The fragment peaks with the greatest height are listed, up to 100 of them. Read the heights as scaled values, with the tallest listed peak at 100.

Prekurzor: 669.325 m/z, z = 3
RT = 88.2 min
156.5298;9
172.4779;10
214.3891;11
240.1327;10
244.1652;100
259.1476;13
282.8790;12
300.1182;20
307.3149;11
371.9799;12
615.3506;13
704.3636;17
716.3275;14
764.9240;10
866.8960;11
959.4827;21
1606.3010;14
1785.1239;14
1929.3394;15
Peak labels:
- 240.13: b2-H2O
- 244.17: y2
- 300.12: int. PSD
- 615.35: b5
- 704.36: y6
- 959.48: y9-H2O
ID: EKLPFPSDDAMALMTDPK
Conf.: weak
Observed mass: 2004.953 Da

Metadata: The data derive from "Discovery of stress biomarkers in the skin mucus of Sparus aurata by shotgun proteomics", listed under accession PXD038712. The analysed material came from Sparus aurata. Digestion of the proteins employed trypsin. The instrument used was Q Exactive.